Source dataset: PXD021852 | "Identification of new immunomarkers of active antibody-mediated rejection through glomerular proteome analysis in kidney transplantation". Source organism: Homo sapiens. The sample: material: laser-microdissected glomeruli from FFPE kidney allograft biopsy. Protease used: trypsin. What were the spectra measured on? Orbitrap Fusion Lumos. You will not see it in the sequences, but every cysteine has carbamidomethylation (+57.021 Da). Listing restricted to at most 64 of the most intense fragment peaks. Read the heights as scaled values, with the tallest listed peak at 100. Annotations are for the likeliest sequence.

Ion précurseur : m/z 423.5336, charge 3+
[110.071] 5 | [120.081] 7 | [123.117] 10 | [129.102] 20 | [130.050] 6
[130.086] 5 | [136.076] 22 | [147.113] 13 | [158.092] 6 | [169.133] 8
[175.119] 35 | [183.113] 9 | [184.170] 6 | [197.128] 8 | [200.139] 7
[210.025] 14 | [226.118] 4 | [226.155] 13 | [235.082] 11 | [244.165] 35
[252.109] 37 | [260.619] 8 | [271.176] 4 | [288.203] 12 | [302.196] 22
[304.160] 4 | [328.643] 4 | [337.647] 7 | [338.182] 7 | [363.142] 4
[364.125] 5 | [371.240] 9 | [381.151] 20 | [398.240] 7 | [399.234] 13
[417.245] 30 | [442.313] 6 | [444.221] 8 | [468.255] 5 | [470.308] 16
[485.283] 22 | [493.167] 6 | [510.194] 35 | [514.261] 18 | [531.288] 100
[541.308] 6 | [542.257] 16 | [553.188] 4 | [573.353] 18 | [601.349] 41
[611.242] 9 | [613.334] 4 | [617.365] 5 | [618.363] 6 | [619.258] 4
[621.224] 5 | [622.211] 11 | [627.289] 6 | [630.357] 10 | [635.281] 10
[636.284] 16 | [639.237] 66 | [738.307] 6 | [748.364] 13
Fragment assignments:
531.29 → y(4)
639.24 → b(5)
252.11 → b(2)
175.12 → y(1)
510.19 → b(4)
417.25 → y(3)
381.15 → b(3)
514.26 → y(4)-NH3
399.23 → y(3)-H2O
288.20 → y(2)
622.21 → b(5)-NH3
235.08 → b(2)-NH3
630.36 → y(5)
611.24 → a(5)
738.31 → b(6)
158.09 → y(1)-NH3
493.17 → b(4)-NH3
621.22 → b(5)-H2O
364.13 → b(3)-NH3
110.07 → imm. H
613.33 → y(5)-NH3
271.18 → y(2)-NH3
363.14 → b(3)-H2O
Top hit: NHEEEVNT(fo)LR
ID confidence: 90%
Calculated monoisotopic mass: 1267.5793 Da
Share of listed intensity explained: 50%
Backbone bonds with an ion: 8 of 9
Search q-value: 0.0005
Protein's organism: Homo sapiens
Precursor neutral mass: 1267.579 Da
Residues whose order the peaks leave open: N1-H2